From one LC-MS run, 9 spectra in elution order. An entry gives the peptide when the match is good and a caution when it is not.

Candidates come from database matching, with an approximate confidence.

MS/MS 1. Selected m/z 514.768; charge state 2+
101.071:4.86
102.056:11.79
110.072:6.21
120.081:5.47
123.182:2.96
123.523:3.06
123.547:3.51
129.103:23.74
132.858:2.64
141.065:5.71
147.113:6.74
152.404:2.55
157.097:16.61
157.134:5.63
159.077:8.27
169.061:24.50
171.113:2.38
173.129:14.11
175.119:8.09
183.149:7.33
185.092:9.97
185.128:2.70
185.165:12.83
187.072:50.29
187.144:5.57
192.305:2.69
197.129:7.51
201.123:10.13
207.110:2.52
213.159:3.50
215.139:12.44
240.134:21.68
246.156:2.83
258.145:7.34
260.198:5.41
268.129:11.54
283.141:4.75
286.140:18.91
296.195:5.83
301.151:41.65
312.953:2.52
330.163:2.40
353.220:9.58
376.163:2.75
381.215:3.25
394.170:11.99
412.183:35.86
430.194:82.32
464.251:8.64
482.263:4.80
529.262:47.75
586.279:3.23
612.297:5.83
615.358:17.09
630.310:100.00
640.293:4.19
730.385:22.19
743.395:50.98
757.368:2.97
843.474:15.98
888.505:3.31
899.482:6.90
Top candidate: EGVITVED[Dehydrated]GK (probable, 90%)
Modifications: dehydration on D8 | Theoretical neutral mass: 1027.5186 Da | Cleavages seen: 8 of 9 | Observed mass: 1027.521 Da | Order not fixed by the main ion series: D8-G9
Assignments:
101.071:4.86 = n/a
102.056:11.79 = a1
110.072:6.21 = n/a
120.081:5.47 = n/a
123.182:2.96 = n/a
123.523:3.06 = n/a
123.547:3.51 = n/a
129.103:23.74 = y1-H2O
132.858:2.64 = n/a
141.065:5.71 = n/a
147.113:6.74 = y1
152.404:2.55 = n/a
157.097:16.61 = internal-GV
157.134:5.63 = n/a
159.077:8.27 = a2
169.061:24.50 = b2-H2O
171.113:2.38 = n/a
173.129:14.11 = internal-TV-CO
175.119:8.09 = n/a
183.149:7.33 = n/a
185.092:9.97 = n/a
185.128:2.70 = n/a
185.165:12.83 = internal-VI-CO
187.072:50.29 = b2
187.144:5.57 = internal-IT-CO
192.305:2.69 = n/a
197.129:7.51 = internal-IT-H2O
201.123:10.13 = internal-TV
207.110:2.52 = n/a
213.159:3.50 = internal-VI
215.139:12.44 = internal-IT
240.134:21.68 = n/a
246.156:2.83 = n/a
258.145:7.34 = a3
260.198:5.41 = n/a
268.129:11.54 = b3-H2O
283.141:4.75 = y3-H2O
286.140:18.91 = b3
296.195:5.83 = n/a
301.151:41.65 = y3
312.953:2.52 = n/a
330.163:2.40 = n/a
353.220:9.58 = n/a
376.163:2.75 = n/a
381.215:3.25 = b4-H2O
394.170:11.99 = n/a
412.183:35.86 = y4-H2O
430.194:82.32 = y4
464.251:8.64 = n/a
482.263:4.80 = b5-H2O
529.262:47.75 = y5
586.279:3.23 = n/a
612.297:5.83 = y6-H2O
615.358:17.09 = n/a
630.310:100.00 = y6
640.293:4.19 = n/a
730.385:22.19 = n/a
743.395:50.98 = y7
757.368:2.97 = n/a
843.474:15.98 = n/a
888.505:3.31 = n/a
899.482:6.90 = y9

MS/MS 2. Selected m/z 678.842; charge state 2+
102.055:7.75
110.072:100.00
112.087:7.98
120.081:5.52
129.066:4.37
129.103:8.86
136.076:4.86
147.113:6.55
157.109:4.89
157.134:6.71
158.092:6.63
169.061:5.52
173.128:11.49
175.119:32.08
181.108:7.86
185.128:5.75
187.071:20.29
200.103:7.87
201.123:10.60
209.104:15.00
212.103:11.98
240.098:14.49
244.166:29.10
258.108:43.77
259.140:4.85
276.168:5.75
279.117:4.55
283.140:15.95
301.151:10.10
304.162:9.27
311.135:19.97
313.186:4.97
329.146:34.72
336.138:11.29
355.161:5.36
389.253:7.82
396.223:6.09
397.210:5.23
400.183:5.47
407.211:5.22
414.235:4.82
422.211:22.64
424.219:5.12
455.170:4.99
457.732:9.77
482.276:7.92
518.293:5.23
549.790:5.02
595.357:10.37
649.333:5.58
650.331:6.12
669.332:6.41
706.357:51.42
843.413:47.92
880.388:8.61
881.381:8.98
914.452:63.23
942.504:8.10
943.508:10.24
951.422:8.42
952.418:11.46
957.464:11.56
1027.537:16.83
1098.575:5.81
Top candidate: EGAAIAHGMELTR picked at isotope +1 (secure, 99%)
Modifications: none | Theoretical neutral mass: 1354.6663 Da | Cleavages seen: 11 of 12 | Observed mass: 1355.669 Da (M+1 peak) | Order not fixed by the main ion series: E1-G2
Assignments:
102.055:7.75 = a1
110.072:100.00 = imm. H
112.087:7.98 = imm. R-NH3
120.081:5.52 = n/a
129.066:4.37 = internal-GA
129.103:8.86 = n/a
136.076:4.86 = n/a
147.113:6.55 = n/a
157.109:4.89 = y1-H2O
157.134:6.71 = internal-AI-CO
158.092:6.63 = y1-NH3
169.061:5.52 = b2-H2O
173.128:11.49 = n/a
175.119:32.08 = y1
181.108:7.86 = internal-AH-CO
185.128:5.75 = internal-AI
187.071:20.29 = b2
200.103:7.87 = internal-GAA
201.123:10.60 = n/a
209.104:15.00 = internal-AH
212.103:11.98 = n/a
240.098:14.49 = b3-H2O
244.166:29.10 = n/a
258.108:43.77 = b3
259.140:4.85 = y2-NH3
276.168:5.75 = y2
279.117:4.55 = n/a
283.140:15.95 = n/a
301.151:10.10 = a4
304.162:9.27 = n/a
311.135:19.97 = b4-H2O
313.186:4.97 = internal-GAAI
329.146:34.72 = b4
336.138:11.29 = n/a
355.161:5.36 = n/a
389.253:7.82 = y3
396.223:6.09 = n/a
397.210:5.23 = n/a
400.183:5.47 = n/a
407.211:5.22 = n/a
414.235:4.82 = n/a
422.211:22.64 = y7++
424.219:5.12 = b5-H2O
455.170:4.99 = internal-HGME
457.732:9.77 = y8++
482.276:7.92 = n/a
518.293:5.23 = y4
549.790:5.02 = y10++
595.357:10.37 = n/a
649.333:5.58 = y5
650.331:6.12 = b7
669.332:6.41 = p-H2O++
706.357:51.42 = y6
843.413:47.92 = y7
880.388:8.61 = n/a
881.381:8.98 = n/a
914.452:63.23 = y8
942.504:8.10 = n/a
943.508:10.24 = n/a
951.422:8.42 = n/a
952.418:11.46 = n/a
957.464:11.56 = n/a
1027.537:16.83 = y9
1098.575:5.81 = y10

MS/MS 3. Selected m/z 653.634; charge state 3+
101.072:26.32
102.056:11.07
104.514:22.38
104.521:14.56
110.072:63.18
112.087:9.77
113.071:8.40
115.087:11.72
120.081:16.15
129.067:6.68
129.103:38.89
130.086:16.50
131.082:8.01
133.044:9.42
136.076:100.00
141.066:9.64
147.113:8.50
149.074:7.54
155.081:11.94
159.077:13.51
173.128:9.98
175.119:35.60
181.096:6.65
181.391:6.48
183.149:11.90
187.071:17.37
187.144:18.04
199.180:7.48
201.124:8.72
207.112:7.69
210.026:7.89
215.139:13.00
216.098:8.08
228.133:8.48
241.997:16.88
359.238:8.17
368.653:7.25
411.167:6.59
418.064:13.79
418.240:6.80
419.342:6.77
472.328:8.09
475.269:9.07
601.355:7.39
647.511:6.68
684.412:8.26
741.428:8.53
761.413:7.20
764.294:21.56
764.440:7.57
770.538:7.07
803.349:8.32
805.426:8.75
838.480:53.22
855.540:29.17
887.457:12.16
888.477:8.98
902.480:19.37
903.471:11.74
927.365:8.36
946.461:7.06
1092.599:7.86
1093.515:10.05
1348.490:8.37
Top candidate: DGTHTDHYQPGM[Oxidation]ELLAR picked at isotope +2 (secure, 98%)
Modifications: oxidation on M12 | Theoretical neutral mass: 1955.8796 Da | Cleavages seen: 9 of 16 | Observed mass: 1957.880 Da (M+2 peak) | Order not fixed by the main ion series: D1-H4, T5-H7, G11-M12, L15-A16
Assignments:
101.072:26.32 = imm. Q
102.056:11.07 = imm. E
104.514:22.38 = n/a
104.521:14.56 = n/a
110.072:63.18 = imm. H
112.087:9.77 = imm. R-NH3
113.071:8.40 = n/a
115.087:11.72 = n/a
120.081:16.15 = n/a
129.067:6.68 = n/a
129.103:38.89 = n/a
130.086:16.50 = n/a
131.082:8.01 = n/a
133.044:9.42 = n/a
136.076:100.00 = imm. Y
141.066:9.64 = n/a
147.113:8.50 = n/a
149.074:7.54 = n/a
155.081:11.94 = n/a
159.077:13.51 = n/a
173.128:9.98 = n/a
175.119:35.60 = y1
181.096:6.65 = n/a
181.391:6.48 = n/a
183.149:11.90 = n/a
187.071:17.37 = n/a
187.144:18.04 = n/a
199.180:7.48 = n/a
201.124:8.72 = n/a
207.112:7.69 = n/a
210.026:7.89 = n/a
215.139:13.00 = n/a
216.098:8.08 = n/a
228.133:8.48 = n/a
241.997:16.88 = n/a
359.238:8.17 = y3
368.653:7.25 = n/a
411.167:6.59 = b4
418.064:13.79 = n/a
418.240:6.80 = n/a
419.342:6.77 = n/a
472.328:8.09 = y4
475.269:9.07 = n/a
601.355:7.39 = y5
647.511:6.68 = n/a
684.412:8.26 = n/a
741.428:8.53 = y7-CH4SO
761.413:7.20 = n/a
764.294:21.56 = b7
764.440:7.57 = n/a
770.538:7.07 = n/a
803.349:8.32 = n/a
805.426:8.75 = y7
838.480:53.22 = y8-CH4SO
855.540:29.17 = n/a
887.457:12.16 = n/a
888.477:8.98 = n/a
902.480:19.37 = y8
903.471:11.74 = n/a
927.365:8.36 = b8
946.461:7.06 = n/a
1092.599:7.86 = n/a
1093.515:10.05 = n/a
1348.490:8.37 = n/a

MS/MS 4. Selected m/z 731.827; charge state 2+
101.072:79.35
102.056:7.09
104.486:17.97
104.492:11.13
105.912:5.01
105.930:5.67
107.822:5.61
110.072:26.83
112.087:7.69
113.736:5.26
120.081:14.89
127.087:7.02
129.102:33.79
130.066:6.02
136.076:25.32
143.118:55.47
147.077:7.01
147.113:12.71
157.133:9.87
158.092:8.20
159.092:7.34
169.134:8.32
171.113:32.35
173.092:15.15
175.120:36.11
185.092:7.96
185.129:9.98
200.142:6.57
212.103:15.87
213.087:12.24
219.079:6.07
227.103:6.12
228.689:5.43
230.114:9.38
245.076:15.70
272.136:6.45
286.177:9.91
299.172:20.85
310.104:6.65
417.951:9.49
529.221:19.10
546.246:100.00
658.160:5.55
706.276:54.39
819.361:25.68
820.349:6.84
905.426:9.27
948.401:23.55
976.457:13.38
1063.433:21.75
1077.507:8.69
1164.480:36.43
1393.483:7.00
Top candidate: GLQTDELC[Carbamidomethyl]PC[Carbamidomethyl]NR (secure, 99%)
Modifications: carbamidomethylation on C8 and carbamidomethylation on C10 | Theoretical neutral mass: 1461.6340 Da | Cleavages seen: 8 of 11 | Observed mass: 1461.639 Da | Order not fixed by the main ion series: G1-L2, P9-N11
Assignments:
101.072:79.35 = imm. Q
102.056:7.09 = imm. E
104.486:17.97 = n/a
104.492:11.13 = n/a
105.912:5.01 = n/a
105.930:5.67 = n/a
107.822:5.61 = n/a
110.072:26.83 = n/a
112.087:7.69 = imm. R-NH3
113.736:5.26 = n/a
120.081:14.89 = n/a
127.087:7.02 = n/a
129.102:33.79 = n/a
130.066:6.02 = n/a
136.076:25.32 = n/a
143.118:55.47 = a2
147.077:7.01 = n/a
147.113:12.71 = n/a
157.133:9.87 = n/a
158.092:8.20 = y1-NH3
159.092:7.34 = n/a
169.134:8.32 = n/a
171.113:32.35 = b2
173.092:15.15 = n/a
175.120:36.11 = y1
185.092:7.96 = n/a
185.129:9.98 = n/a
200.142:6.57 = n/a
212.103:15.87 = internal-QT-H2O
213.087:12.24 = n/a
219.079:6.07 = n/a
227.103:6.12 = n/a
228.689:5.43 = n/a
230.114:9.38 = internal-QT
245.076:15.70 = internal-DE
272.136:6.45 = y2-NH3
286.177:9.91 = n/a
299.172:20.85 = b3
310.104:6.65 = n/a
417.951:9.49 = n/a
529.221:19.10 = y4-NH3
546.246:100.00 = y4
658.160:5.55 = n/a
706.276:54.39 = y5
819.361:25.68 = y6
820.349:6.84 = n/a
905.426:9.27 = n/a
948.401:23.55 = y7
976.457:13.38 = n/a
1063.433:21.75 = y8
1077.507:8.69 = n/a
1164.480:36.43 = y9
1393.483:7.00 = n/a

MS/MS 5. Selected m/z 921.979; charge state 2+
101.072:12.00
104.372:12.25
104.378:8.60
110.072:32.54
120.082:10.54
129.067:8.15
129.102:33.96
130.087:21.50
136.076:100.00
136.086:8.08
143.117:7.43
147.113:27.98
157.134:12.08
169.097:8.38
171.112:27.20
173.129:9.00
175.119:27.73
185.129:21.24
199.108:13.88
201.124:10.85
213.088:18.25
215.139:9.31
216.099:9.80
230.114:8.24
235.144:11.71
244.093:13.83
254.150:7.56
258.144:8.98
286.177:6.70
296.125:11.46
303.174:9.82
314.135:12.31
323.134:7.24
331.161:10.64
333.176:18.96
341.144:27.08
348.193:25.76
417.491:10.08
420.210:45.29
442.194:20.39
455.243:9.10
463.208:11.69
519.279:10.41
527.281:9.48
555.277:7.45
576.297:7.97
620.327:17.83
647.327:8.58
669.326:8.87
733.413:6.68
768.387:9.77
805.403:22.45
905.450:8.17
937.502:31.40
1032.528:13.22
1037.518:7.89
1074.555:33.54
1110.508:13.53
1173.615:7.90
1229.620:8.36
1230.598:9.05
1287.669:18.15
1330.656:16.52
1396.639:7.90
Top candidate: TPDQLNVHGFITVSGEK picked at isotope +1 (secure, 99%)
Modifications: none | Theoretical neutral mass: 1840.9319 Da | Cleavages seen: 13 of 16 | Observed mass: 1841.943 Da (M+1 peak) | Order not fixed by the main ion series: T1-P2, G9-F10, G15-E16
Assignments:
101.072:12.00 = imm. Q
104.372:12.25 = n/a
104.378:8.60 = n/a
110.072:32.54 = imm. H
120.082:10.54 = imm. F
129.067:8.15 = n/a
129.102:33.96 = y1-H2O
130.087:21.50 = y1-NH3
136.076:100.00 = n/a
136.086:8.08 = n/a
143.117:7.43 = n/a
147.113:27.98 = y1
157.134:12.08 = n/a
169.097:8.38 = n/a
171.112:27.20 = a2
173.129:9.00 = internal-TV-CO
175.119:27.73 = n/a
185.129:21.24 = n/a
199.108:13.88 = b2
201.124:10.85 = internal-TV
213.088:18.25 = internal-PD
215.139:9.31 = internal-IT
216.099:9.80 = internal-DQ-CO
230.114:8.24 = n/a
235.144:11.71 = n/a
244.093:13.83 = internal-DQ
254.150:7.56 = n/a
258.144:8.98 = y2-H2O
286.177:6.70 = n/a
296.125:11.46 = b3-H2O
303.174:9.82 = n/a
314.135:12.31 = b3
323.134:7.24 = n/a
331.161:10.64 = n/a
333.176:18.96 = y3
341.144:27.08 = internal-PDQ
348.193:25.76 = n/a
417.491:10.08 = n/a
420.210:45.29 = y4
442.194:20.39 = b4
455.243:9.10 = internal-HGFI
463.208:11.69 = n/a
519.279:10.41 = y5
527.281:9.48 = a5
555.277:7.45 = b5
576.297:7.97 = n/a
620.327:17.83 = y6
647.327:8.58 = n/a
669.326:8.87 = b6
733.413:6.68 = y7
768.387:9.77 = b7
805.403:22.45 = n/a
905.450:8.17 = b8
937.502:31.40 = y9
1032.528:13.22 = n/a
1037.518:7.89 = n/a
1074.555:33.54 = y10
1110.508:13.53 = n/a
1173.615:7.90 = y11
1229.620:8.36 = n/a
1230.598:9.05 = n/a
1287.669:18.15 = y12
1330.656:16.52 = n/a
1396.639:7.90 = n/a

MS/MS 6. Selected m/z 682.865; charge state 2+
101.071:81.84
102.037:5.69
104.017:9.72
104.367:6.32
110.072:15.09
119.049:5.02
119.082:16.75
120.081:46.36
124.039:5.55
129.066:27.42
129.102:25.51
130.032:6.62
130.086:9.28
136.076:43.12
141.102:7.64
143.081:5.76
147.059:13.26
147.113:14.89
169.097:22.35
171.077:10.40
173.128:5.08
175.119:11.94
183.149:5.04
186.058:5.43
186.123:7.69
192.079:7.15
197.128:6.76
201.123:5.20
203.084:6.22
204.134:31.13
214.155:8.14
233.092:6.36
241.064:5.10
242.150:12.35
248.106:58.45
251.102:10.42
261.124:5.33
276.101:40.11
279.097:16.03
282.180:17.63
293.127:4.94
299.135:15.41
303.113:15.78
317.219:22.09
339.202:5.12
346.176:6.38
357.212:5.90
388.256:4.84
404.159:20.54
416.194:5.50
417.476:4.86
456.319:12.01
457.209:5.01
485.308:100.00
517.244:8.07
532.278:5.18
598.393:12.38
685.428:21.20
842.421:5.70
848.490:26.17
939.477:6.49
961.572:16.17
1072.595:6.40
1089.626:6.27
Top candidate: TC[Propionamide]QLYSLPALGK (favoured, 75%); else another sequence or form (outside chance, 25%)
Observed mass: 1363.715 Da
Assignments:
101.071:81.84 = imm. Q
102.037:5.69 = n/a
104.017:9.72 = n/a
104.367:6.32 = n/a
110.072:15.09 = n/a
119.049:5.02 = n/a
119.082:16.75 = n/a
120.081:46.36 = n/a
124.039:5.55 = n/a
129.066:27.42 = n/a
129.102:25.51 = y1-H2O
130.032:6.62 = n/a
130.086:9.28 = y1-NH3
136.076:43.12 = imm. Y
141.102:7.64 = internal-PA-CO
143.081:5.76 = n/a
147.059:13.26 = n/a
147.113:14.89 = y1
169.097:22.35 = internal-PA
171.077:10.40 = n/a
173.128:5.08 = internal-SL-CO
175.119:11.94 = n/a
183.149:5.04 = n/a
186.058:5.43 = n/a
186.123:7.69 = y2-H2O
192.079:7.15 = n/a
197.128:6.76 = n/a
201.123:5.20 = internal-SL
203.084:6.22 = n/a
204.134:31.13 = y2
214.155:8.14 = internal-QL-CO
233.092:6.36 = internal-YS-H2O
241.064:5.10 = n/a
242.150:12.35 = internal-QL
248.106:58.45 = a2
251.102:10.42 = internal-YS
261.124:5.33 = n/a
276.101:40.11 = b2
279.097:16.03 = n/a
282.180:17.63 = internal-LPA
293.127:4.94 = n/a
299.135:15.41 = n/a
303.113:15.78 = internal-C[Propionamide]Q
317.219:22.09 = y3
339.202:5.12 = internal-PALG
346.176:6.38 = n/a
357.212:5.90 = n/a
388.256:4.84 = y4
404.159:20.54 = b3
416.194:5.50 = internal-C[Propionamide]QL
417.476:4.86 = n/a
456.319:12.01 = n/a
457.209:5.01 = n/a
485.308:100.00 = y5
517.244:8.07 = b4
532.278:5.18 = n/a
598.393:12.38 = y6
685.428:21.20 = y7
842.421:5.70 = n/a
848.490:26.17 = y8
939.477:6.49 = n/a
961.572:16.17 = y9
1072.595:6.40 = y10-NH3
1089.626:6.27 = y10

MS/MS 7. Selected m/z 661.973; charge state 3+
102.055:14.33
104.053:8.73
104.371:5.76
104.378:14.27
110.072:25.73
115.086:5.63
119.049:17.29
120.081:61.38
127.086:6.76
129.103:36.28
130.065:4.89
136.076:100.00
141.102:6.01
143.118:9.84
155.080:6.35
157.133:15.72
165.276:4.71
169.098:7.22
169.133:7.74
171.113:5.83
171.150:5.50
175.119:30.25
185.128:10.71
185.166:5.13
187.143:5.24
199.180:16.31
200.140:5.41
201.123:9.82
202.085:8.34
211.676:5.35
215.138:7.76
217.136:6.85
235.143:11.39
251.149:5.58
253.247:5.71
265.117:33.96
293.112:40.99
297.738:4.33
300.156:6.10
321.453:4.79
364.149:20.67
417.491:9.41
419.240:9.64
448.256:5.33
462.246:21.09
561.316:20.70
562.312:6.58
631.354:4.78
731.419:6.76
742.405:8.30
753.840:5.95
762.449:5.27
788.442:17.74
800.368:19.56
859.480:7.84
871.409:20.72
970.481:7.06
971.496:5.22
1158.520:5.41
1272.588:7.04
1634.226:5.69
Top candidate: YEALFSNGMVAHEDMIR picked at isotope +1 (secure, 98%)
Modifications: none | Theoretical neutral mass: 1981.9026 Da | Cleavages seen: 10 of 16 | Observed mass: 1982.897 Da (M+1 peak) | Order not fixed by the main ion series: Y1-E2, F5-S6, G8-M9, H12-D14, M15-I16
Assignments:
102.055:14.33 = imm. E
104.053:8.73 = imm. M
104.371:5.76 = n/a
104.378:14.27 = n/a
110.072:25.73 = imm. H
115.086:5.63 = n/a
119.049:17.29 = n/a
120.081:61.38 = imm. F
127.086:6.76 = n/a
129.103:36.28 = n/a
130.065:4.89 = n/a
136.076:100.00 = imm. Y
141.102:6.01 = n/a
143.118:9.84 = internal-VA-CO
155.080:6.35 = n/a
157.133:15.72 = internal-AL-CO
165.276:4.71 = n/a
169.098:7.22 = n/a
169.133:7.74 = n/a
171.113:5.83 = internal-VA
171.150:5.50 = n/a
175.119:30.25 = y1
185.128:10.71 = internal-AL
185.166:5.13 = n/a
187.143:5.24 = n/a
199.180:16.31 = n/a
200.140:5.41 = n/a
201.123:9.82 = n/a
202.085:8.34 = n/a
211.676:5.35 = n/a
215.138:7.76 = n/a
217.136:6.85 = n/a
235.143:11.39 = n/a
251.149:5.58 = n/a
253.247:5.71 = n/a
265.117:33.96 = a2
293.112:40.99 = b2
297.738:4.33 = n/a
300.156:6.10 = n/a
321.453:4.79 = n/a
364.149:20.67 = b3
417.491:9.41 = n/a
419.240:9.64 = y3
448.256:5.33 = n/a
462.246:21.09 = n/a
561.316:20.70 = n/a
562.312:6.58 = n/a
631.354:4.78 = n/a
731.419:6.76 = n/a
742.405:8.30 = n/a
753.840:5.95 = y13++
762.449:5.27 = n/a
788.442:17.74 = n/a
800.368:19.56 = y6
859.480:7.84 = n/a
871.409:20.72 = y7
970.481:7.06 = y8
971.496:5.22 = n/a
1158.520:5.41 = y10
1272.588:7.04 = y11
1634.226:5.69 = n/a

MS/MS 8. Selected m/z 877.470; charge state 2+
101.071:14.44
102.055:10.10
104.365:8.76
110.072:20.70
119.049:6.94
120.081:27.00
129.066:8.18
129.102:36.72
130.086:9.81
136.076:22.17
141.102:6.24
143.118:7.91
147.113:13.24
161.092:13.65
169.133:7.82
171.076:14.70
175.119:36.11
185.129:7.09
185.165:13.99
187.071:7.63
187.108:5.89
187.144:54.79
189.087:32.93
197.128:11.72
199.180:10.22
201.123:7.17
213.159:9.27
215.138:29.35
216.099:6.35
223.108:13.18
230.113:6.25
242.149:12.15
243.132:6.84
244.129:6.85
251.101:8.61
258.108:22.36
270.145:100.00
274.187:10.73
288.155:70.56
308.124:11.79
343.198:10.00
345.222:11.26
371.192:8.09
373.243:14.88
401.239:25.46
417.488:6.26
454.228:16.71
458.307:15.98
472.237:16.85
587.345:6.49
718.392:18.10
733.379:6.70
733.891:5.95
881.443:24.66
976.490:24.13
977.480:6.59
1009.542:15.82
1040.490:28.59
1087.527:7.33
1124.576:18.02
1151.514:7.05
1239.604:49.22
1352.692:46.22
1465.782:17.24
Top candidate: TSVIIDDKYMELAVR picked at isotope +1 (secure, 99%)
Modifications: none | Theoretical neutral mass: 1751.9128 Da | Cleavages seen: 13 of 14 | Observed mass: 1752.925 Da (M+1 peak) | Order not fixed by the main ion series: T1-S2
Assignments:
101.071:14.44 = n/a
102.055:10.10 = imm. E
104.365:8.76 = n/a
110.072:20.70 = n/a
119.049:6.94 = n/a
120.081:27.00 = n/a
129.066:8.18 = n/a
129.102:36.72 = n/a
130.086:9.81 = n/a
136.076:22.17 = imm. Y
141.102:6.24 = n/a
143.118:7.91 = n/a
147.113:13.24 = n/a
161.092:13.65 = a2
169.133:7.82 = n/a
171.076:14.70 = b2-H2O
175.119:36.11 = y1
185.129:7.09 = internal-LA
185.165:13.99 = internal-VI-CO
187.071:7.63 = n/a
187.108:5.89 = internal-SV
187.144:54.79 = n/a
189.087:32.93 = b2
197.128:11.72 = n/a
199.180:10.22 = n/a
201.123:7.17 = n/a
213.159:9.27 = internal-VI
215.138:29.35 = internal-EL-CO
216.099:6.35 = n/a
223.108:13.18 = n/a
230.113:6.25 = n/a
242.149:12.15 = n/a
243.132:6.84 = internal-EL
244.129:6.85 = internal-DK
251.101:8.61 = n/a
258.108:22.36 = n/a
270.145:100.00 = b3-H2O
274.187:10.73 = y2
288.155:70.56 = b3
308.124:11.79 = n/a
343.198:10.00 = n/a
345.222:11.26 = y3
371.192:8.09 = n/a
373.243:14.88 = a4
401.239:25.46 = b4
417.488:6.26 = n/a
454.228:16.71 = n/a
458.307:15.98 = y4
472.237:16.85 = internal-IDDK
587.345:6.49 = y5
718.392:18.10 = y6
733.379:6.70 = n/a
733.891:5.95 = n/a
881.443:24.66 = y7
976.490:24.13 = n/a
977.480:6.59 = n/a
1009.542:15.82 = y8
1040.490:28.59 = n/a
1087.527:7.33 = n/a
1124.576:18.02 = y9
1151.514:7.05 = n/a
1239.604:49.22 = y10
1352.692:46.22 = y11
1465.782:17.24 = y12

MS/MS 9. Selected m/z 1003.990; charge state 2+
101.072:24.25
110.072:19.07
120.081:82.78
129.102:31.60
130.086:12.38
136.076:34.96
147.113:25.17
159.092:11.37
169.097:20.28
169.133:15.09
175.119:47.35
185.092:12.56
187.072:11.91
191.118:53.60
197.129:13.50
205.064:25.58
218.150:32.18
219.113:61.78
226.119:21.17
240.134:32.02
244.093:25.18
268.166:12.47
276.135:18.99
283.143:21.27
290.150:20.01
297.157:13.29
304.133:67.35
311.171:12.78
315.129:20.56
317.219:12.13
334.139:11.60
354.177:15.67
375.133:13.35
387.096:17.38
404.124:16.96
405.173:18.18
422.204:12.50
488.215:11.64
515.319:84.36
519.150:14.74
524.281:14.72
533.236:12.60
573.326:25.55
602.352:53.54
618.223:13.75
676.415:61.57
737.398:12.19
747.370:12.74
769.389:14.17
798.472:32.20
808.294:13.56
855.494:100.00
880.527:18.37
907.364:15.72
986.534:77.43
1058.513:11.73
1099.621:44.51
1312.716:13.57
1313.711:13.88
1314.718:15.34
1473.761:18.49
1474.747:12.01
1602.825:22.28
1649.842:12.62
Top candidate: AFADQC[Carbamidomethyl]DVIMGPVSPTVAK picked at isotope +1 (secure, 99%)
Modifications: carbamidomethylation on C6 | Theoretical neutral mass: 2004.9649 Da | Cleavages seen: 15 of 18 | Observed mass: 2005.965 Da (M+1 peak) | Order not fixed by the main ion series: A1-F2, P12-V13, P15-T16
Assignments:
101.072:24.25 = imm. Q
110.072:19.07 = n/a
120.081:82.78 = imm. F
129.102:31.60 = y1-H2O
130.086:12.38 = y1-NH3
136.076:34.96 = n/a
147.113:25.17 = y1
159.092:11.37 = n/a
169.097:20.28 = n/a
169.133:15.09 = internal-PV-CO
175.119:47.35 = n/a
185.092:12.56 = internal-SP
187.072:11.91 = internal-AD
191.118:53.60 = a2
197.129:13.50 = internal-PV
205.064:25.58 = n/a
218.150:32.18 = y2
219.113:61.78 = b2
226.119:21.17 = n/a
240.134:32.02 = n/a
244.093:25.18 = internal-DQ
268.166:12.47 = n/a
276.135:18.99 = n/a
283.143:21.27 = n/a
290.150:20.01 = b3
297.157:13.29 = n/a
304.133:67.35 = n/a
311.171:12.78 = n/a
315.129:20.56 = internal-ADQ
317.219:12.13 = y3
334.139:11.60 = internal-FAD
354.177:15.67 = n/a
375.133:13.35 = internal-C[Carbamidomethyl]DV
387.096:17.38 = n/a
404.124:16.96 = internal-DQC[Carbamidomethyl]
405.173:18.18 = b4
422.204:12.50 = n/a
488.215:11.64 = internal-C[Carbamidomethyl]DVI
515.319:84.36 = y5
519.150:14.74 = internal-DQC[Carbamidomethyl]D
524.281:14.72 = n/a
533.236:12.60 = b5
573.326:25.55 = n/a
602.352:53.54 = y6
618.223:13.75 = n/a
676.415:61.57 = n/a
737.398:12.19 = n/a
747.370:12.74 = n/a
769.389:14.17 = n/a
798.472:32.20 = y8
808.294:13.56 = b7
855.494:100.00 = y9
880.527:18.37 = n/a
907.364:15.72 = b8
986.534:77.43 = y10
1058.513:11.73 = n/a
1099.621:44.51 = y11
1312.716:13.57 = n/a
1313.711:13.88 = y13
1314.718:15.34 = y13 M+1
1473.761:18.49 = n/a
1474.747:12.01 = n/a
1602.825:22.28 = n/a
1649.842:12.62 = n/a

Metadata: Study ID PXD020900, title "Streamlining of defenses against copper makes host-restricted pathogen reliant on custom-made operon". Origin (species): Bordetella bronchiseptica. Sample conditions: material: cells; medium: Stainer-Scholte medium. Proteolysis: trypsin. The mass spectrometer used for acquisition was Q Exactive.